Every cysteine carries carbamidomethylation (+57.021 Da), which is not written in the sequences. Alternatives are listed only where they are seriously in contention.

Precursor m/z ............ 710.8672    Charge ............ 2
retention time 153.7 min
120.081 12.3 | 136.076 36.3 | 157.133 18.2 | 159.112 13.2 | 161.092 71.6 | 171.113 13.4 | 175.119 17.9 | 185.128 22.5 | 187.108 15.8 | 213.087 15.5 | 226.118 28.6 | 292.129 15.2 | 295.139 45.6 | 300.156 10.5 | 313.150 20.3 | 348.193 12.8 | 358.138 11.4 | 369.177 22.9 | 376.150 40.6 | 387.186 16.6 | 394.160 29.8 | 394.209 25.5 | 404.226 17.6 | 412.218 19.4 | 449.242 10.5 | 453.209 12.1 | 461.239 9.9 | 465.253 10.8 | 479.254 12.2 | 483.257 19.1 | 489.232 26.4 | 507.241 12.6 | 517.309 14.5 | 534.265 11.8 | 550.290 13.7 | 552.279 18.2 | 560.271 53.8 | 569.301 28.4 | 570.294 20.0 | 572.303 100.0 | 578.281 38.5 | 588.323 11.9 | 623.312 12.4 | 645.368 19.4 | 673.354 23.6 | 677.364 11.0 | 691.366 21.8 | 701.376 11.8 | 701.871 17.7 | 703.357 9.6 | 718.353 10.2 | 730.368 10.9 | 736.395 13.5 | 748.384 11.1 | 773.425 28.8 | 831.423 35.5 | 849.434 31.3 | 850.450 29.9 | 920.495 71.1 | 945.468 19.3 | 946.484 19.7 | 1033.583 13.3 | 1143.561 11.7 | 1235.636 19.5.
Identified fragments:
y2 +AA	161.092
y7	572.303
y8 +T	673.354
y9 +G	730.368
b3 +ETY	394.160
b4 +L	507.241
b5 +A	578.281
b6 +L	691.366
b7 +G	748.384
b8 +T	849.434
b9 +P	946.484
b2-H2O	213.087
b3-H2O	376.150
b4-H2O	489.232
b5-H2O	560.271
b8-H2O	831.423
b12-H2O	1143.561
a5	550.290
parent-H2O²⁺	701.871
internal LA-CO	157.133
internal SV-CO	159.112
internal LG	171.113
internal LA	185.128
internal SV	187.108
internal PGA	226.118
internal GTPG	313.150
internal YLA	348.193
internal PGASV	412.218
internal TYLA	449.242
internal PGASVA	483.257
imm Y	136.076
Leading candidate: ETYLALGTPGASVAA (confidence 99%)
Mods: none; Monoisotopic mass: 1419.7246 Da; Bonds covered: 8 of 14; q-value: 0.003; Residues the ladder does not order: E1-Y3, G10-V13

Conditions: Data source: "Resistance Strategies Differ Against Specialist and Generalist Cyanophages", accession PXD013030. The study examines how naturally resistant marine Synechococcus cyanobacteria resist infection by specialist and generalist cyanophages, and whether resistance acts outside the cell (blocking entry) or inside it (arrest during infection). Proteomics was run on cyanobacterial cultures infected with cyanophages, plus an uninfected culture. Sample details: organism: Synechococcus; treatment: cyanophage infection. Protease for the digest: trypsin. Acquisition: HCD on Q Exactive.